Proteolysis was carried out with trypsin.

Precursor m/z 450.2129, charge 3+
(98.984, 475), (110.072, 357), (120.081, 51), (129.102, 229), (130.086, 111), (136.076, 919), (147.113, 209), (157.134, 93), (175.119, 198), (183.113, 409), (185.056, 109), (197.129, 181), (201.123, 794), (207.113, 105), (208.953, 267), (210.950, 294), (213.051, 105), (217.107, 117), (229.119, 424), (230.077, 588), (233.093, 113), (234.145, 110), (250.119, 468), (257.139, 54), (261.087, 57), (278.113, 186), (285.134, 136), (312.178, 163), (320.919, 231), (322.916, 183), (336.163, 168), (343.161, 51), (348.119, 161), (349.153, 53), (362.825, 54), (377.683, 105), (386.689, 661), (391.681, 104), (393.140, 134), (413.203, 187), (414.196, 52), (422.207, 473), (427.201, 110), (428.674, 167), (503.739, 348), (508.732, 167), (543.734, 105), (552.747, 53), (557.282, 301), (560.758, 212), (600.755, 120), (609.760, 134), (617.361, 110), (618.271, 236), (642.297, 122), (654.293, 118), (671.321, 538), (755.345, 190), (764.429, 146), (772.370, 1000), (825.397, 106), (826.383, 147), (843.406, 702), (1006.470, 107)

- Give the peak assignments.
  m/z 175.119: y1 +R
m/z 843.406: y7
m/z 422.207: y7(2+)
m/z 1006.470: y8 +Y
m/z 503.739: y8(2+)
m/z 336.163: y8(3+)
m/z 560.758: y9(2+) +N
m/z 618.271: y10(2+) +D
m/z 229.119: b2 +LD
m/z 343.161: b3 +N
m/z 825.397: y7-H2O
m/z 826.383: y7-NH3
m/z 413.203: y7-H2O(2+)
m/z 609.760: y10-NH3(2+)
m/z 201.123: a2
m/z 393.140: internal-DNY
m/z 110.072: imm H
m/z 136.076: imm Y

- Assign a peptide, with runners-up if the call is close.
  LDNYTTNNHTR, 98%